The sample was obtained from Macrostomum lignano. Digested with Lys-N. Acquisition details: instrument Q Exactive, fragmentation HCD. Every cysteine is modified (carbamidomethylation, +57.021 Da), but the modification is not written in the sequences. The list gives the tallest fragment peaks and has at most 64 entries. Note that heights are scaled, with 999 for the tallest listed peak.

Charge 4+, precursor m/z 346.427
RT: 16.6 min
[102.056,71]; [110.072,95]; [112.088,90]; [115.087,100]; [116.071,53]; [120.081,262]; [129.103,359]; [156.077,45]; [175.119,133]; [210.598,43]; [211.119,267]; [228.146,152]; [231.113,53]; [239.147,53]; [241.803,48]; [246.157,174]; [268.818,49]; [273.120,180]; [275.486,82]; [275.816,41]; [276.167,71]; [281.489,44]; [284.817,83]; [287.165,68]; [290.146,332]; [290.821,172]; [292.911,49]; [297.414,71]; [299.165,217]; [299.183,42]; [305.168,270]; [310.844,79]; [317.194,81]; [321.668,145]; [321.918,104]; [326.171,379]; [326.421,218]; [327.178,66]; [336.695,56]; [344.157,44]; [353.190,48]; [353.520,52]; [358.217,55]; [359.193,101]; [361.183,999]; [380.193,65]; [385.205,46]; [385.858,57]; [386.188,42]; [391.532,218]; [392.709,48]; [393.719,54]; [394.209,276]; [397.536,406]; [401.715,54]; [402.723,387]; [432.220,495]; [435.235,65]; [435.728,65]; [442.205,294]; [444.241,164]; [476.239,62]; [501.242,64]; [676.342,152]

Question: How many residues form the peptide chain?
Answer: The peptide has 11 residues.

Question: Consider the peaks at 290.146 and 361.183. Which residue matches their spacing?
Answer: Gap: 71.037 | Match: alanine (A) | Residue mass: 71.037

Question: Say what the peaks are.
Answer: y(2) +RD 290.146; y(3) +A 361.183; y(4) +A 432.220; b(2)++ +KK 129.103; b(6)++ 402.723; b(6)+++ 268.818; b(7)++ +M[Oxidation] 476.239; y(2)-NH3 273.120; y(3)-NH3 344.157; b(5)-NH3++ 336.695; b(6)-H2O++ 393.719; b(6)-NH3++ 394.209; internal AAR 299.183; immonium E 102.056; immonium R-NH3 112.088; immonium F 120.081

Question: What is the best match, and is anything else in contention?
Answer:
  KKRFEDM[Oxidation]AARD, 0.99

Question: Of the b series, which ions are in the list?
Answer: b2, b6 and b7.

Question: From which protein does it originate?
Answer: G_PROTEIN_RECEP_F3_4 domain-containing protein (A0A1I8IAE5), residues 939 to 949 (other genes whose proteins hold it: 9).

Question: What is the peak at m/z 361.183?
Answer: m/z: 361.183 | Ion: y(3) | Description: the last 3 residues (ARD), charge 1+